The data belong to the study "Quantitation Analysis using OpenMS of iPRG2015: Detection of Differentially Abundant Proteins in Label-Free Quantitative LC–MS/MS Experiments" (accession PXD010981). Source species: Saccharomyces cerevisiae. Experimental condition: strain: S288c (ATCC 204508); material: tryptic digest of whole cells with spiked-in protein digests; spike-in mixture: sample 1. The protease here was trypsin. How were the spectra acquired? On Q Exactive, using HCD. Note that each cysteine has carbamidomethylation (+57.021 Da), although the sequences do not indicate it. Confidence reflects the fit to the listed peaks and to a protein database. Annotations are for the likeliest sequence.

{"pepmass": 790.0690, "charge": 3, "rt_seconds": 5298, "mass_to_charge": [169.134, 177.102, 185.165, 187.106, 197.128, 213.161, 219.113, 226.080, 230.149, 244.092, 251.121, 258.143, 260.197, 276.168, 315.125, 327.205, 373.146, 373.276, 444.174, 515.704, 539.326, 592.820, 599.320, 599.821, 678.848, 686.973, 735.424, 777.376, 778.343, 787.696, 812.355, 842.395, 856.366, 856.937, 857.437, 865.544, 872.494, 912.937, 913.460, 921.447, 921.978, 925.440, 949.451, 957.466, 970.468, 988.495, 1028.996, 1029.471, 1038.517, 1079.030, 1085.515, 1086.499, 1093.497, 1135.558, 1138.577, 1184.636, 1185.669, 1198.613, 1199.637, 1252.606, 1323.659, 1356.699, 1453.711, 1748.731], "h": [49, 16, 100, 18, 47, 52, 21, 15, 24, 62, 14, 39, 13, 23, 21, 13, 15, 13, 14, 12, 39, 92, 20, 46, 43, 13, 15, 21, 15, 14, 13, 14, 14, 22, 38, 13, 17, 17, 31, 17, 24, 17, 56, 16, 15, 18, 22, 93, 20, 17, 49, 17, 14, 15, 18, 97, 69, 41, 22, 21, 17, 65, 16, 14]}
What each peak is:
* 260.197 = y2 +LK
* 373.276 = y3 +I
* 735.424 = y6 +AYQ
* 872.494 = y7 +H
* 1184.636 = y10 +PTN
* 592.820 = y10^2
* 1356.699 = y12 +GD
* 678.848 = y12^2
* 856.937 = y15^2 +GWL
* 921.447 = y16^2 +E
* 213.161 = b2 +VL
* 327.205 = b3 +N
* 912.937 = y16-NH3^2
* 925.440 = b17-H2O^2
* 185.165 = a2
* 373.146 = internal EGW
* 857.437 = y15^2+i
Candidates:
#1 VLNEAEGWLGDPTNHAYQILK	probable
Mods: none; Precursor error: -0.3 ppm; Cleavages seen: 10 of 20; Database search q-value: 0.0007; Source protein: Probable di- and tripeptidase DUG2 (DUG2, P38149); Residues: 786-806; Organism: Saccharomyces cerevisiae; Order taken from the database: V1-L2, E4-A5, G7-L9, G10-D11, P12-N14, A16-Q18, L20-K21